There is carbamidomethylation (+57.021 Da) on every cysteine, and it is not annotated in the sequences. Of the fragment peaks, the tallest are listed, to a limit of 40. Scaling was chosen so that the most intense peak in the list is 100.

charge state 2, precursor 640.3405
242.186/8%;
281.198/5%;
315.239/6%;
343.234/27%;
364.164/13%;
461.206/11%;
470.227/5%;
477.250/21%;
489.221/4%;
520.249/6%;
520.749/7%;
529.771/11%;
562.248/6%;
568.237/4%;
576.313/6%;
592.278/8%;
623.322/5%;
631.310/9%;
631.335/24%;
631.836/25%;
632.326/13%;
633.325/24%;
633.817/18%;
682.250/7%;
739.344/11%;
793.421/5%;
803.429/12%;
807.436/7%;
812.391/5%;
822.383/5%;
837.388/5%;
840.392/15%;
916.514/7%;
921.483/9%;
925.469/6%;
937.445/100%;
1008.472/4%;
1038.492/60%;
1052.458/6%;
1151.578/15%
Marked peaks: y3 = 364.164; y4 = 477.250; y5 = 592.278; y6 = 739.344; y7 = 840.392; y8 = 937.445; y9 = 1038.492; y10 = 1151.578; b2 = 242.186; b3 = 343.234; b7 = 803.429; b8 = 916.514; y7-H2O = 822.383; a3 = 315.239; p-H2O²⁺ = 631.335; internal PTFD = 461.206; internal PTFDLG = 631.310; p-H2O²⁺+i = 631.836
Peptide matches:
1. KLTPTFDLGCK 0.99
Mods: only the fixed ones; Mass error: +1.7 ppm; Explained intensity: 69%; Bonds covered: 8 of 10; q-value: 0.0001; From protein: Flavin-containing monooxygenase (XAT740_LOCUS46804, A0A816AA11); Residues: 344-354; Observed mass: 1278.666 Da

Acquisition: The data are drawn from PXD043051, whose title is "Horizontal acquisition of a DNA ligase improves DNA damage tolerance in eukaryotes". The biological material was derived from Adineta vaga. Sample details: material: whole animal soluble protein extract. Cleavage enzyme: trypsin. The experiment used timsTOF Pro as its mass spectrometer.